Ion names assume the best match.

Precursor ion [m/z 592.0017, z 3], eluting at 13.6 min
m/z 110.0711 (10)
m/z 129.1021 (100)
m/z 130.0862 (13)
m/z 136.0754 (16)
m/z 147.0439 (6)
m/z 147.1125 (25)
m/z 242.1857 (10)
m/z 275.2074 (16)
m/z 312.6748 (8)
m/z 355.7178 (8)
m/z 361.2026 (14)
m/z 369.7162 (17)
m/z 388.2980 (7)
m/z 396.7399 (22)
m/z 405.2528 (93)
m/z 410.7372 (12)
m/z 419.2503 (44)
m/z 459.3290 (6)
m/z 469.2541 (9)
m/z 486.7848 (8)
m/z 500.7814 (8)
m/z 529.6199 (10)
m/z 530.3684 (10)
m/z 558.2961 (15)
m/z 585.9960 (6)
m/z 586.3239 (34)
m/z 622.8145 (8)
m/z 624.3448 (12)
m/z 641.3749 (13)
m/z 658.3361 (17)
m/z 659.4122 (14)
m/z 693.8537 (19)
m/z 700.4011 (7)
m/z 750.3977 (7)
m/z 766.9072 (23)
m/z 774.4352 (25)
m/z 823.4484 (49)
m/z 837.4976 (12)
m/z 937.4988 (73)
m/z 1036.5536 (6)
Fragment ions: y1 147.1125, y2 275.2074, y4 459.3290, y5 530.3684, y6 659.4122, y7 774.4352, y8 937.4988, y8++ 469.2541, y13++ 766.9072, y14++ 823.4484, b2 242.1857, b5 641.3749, b6++ 369.7162, b7 837.4976, b7++ 419.2503, b8++ 500.7814, b9++ 558.2961, b10++ 622.8145, b11++ 658.3361, b12++ 693.8537, b13++ 750.3977, y1-H2O 129.1021, y1-NH3 130.0862, b5-NH3++ 312.6748, b6-NH3++ 361.2026, b7-NH3++ 410.7372, prec-H2O+++ 585.9960, prec-NH3+++ 586.3239, Y immonium 136.0754
Proposed peptides:
1) KLERNPVYDEAALKK (almost certain)
Modified residues: none
Chemical formula: C79H132N22O24
Calculated mass: 1772.9785 Da
Bond coverage: 12 of 14
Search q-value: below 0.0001
Protein: Alpha-2-macroglobulin domain protein (Amuc_1565, B2ULJ9)

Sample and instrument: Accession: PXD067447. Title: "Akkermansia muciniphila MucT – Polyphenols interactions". Source species: Akkermansia muciniphila ATCC BAA-835. The sample: strain: MucT (ATCC BAA-835); material: cells; medium: basal medium; treatment: vehicle control; time: 21 h. The proteins had been digested by trypsin. Acquisition: HCD on Orbitrap Exploris 480.